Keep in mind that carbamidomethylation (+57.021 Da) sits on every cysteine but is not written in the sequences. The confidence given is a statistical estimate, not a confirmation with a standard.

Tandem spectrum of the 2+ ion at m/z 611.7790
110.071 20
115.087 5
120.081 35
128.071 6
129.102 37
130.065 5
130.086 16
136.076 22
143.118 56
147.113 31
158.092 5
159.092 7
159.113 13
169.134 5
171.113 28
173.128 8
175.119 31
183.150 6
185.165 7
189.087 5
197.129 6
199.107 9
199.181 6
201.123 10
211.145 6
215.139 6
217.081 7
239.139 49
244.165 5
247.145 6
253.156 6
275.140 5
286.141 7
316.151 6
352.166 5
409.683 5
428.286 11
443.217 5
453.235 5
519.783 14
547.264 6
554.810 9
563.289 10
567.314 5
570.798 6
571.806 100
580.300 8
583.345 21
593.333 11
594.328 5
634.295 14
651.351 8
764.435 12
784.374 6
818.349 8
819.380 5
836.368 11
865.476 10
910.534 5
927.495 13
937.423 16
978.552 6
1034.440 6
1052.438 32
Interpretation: AVDTW[+15.9949]SWGER
Confidence: 75%
Runners-up: none of these (confidence 25%)
Matched peaks:
110.071 20 ?
115.087 5 ?
120.081 35 ?
128.071 6 ?
129.102 37 ?
130.065 5 ?
130.086 16 ?
136.076 22 ?
143.118 56 a2
147.113 31 ?
158.092 5 y1-NH3
159.092 7 imm. W
159.113 13 ?
169.134 5 ?
171.113 28 b2
173.128 8 ?
175.119 31 y1
183.150 6 ?
185.165 7 ?
189.087 5 ?
197.129 6 ?
199.107 9 ?
199.181 6 ?
201.123 10 ?
211.145 6 ?
215.139 6 ?
217.081 7 ?
239.139 49 ?
244.165 5 ?
247.145 6 ?
253.156 6 ?
275.140 5 ?
286.141 7 b3
316.151 6 int VDT
352.166 5 ?
409.683 5 y6-H2O++
428.286 11 ?
443.217 5 ?
453.235 5 ?
519.783 14 ?
547.264 6 y4
554.810 9 ?
563.289 10 ?
567.314 5 ?
570.798 6 ?
571.806 100 ?
580.300 8 ?
583.345 21 ?
593.333 11 ?
594.328 5 ?
634.295 14 y5
651.351 8 ?
764.435 12 ?
784.374 6 ?
818.349 8 ?
819.380 5 ?
836.368 11 y6
865.476 10 ?
910.534 5 ?
927.495 13 ?
937.423 16 y7
978.552 6 ?
1034.440 6 y8-H2O
1052.438 32 y8

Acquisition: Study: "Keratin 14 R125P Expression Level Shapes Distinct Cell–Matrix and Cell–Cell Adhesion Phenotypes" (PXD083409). Sample organism: Homo sapiens. Sample details: material: integrin adhesion complexes from keratinocytes; time: 72 h culture; extract: DTBP-crosslinked integrin adhesion complex isolation, in-gel trypsin digestion. The digesting enzyme was trypsin. MS used: Q Exactive HF.